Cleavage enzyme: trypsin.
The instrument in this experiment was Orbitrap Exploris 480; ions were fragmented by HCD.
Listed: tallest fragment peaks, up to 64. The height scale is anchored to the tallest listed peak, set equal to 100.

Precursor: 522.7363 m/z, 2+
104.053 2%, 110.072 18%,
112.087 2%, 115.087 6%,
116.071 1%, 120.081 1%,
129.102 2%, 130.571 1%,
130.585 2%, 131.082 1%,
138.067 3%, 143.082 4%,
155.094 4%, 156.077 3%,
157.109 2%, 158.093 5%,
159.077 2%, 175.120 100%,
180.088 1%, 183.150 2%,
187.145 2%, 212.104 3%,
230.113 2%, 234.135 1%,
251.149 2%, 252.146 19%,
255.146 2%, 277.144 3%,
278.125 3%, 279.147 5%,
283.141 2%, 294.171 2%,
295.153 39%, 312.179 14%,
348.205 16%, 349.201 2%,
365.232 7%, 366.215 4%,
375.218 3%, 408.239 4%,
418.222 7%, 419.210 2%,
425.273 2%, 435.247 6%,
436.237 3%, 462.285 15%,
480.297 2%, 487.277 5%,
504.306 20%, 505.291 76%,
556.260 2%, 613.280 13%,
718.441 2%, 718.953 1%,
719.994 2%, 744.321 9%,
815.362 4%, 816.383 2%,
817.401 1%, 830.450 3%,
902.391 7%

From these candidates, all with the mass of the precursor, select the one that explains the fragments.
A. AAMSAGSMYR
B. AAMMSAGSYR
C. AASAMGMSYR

Select C (AASAMGMSYR).

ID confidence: confident, 99%
Interpreted peaks:
m/z 104.053: M immonium
m/z 112.087: R-NH3 immonium
m/z 115.087: a2
m/z 143.082: b2
m/z 157.109: y1-H2O
m/z 158.093: y1-NH3
m/z 175.120: y1
m/z 212.104: b3-H2O
m/z 230.113: b3
m/z 283.141: b4-H2O
m/z 556.260: y4
m/z 613.280: y5
m/z 744.321: y6
m/z 815.362: y7
m/z 902.391: y8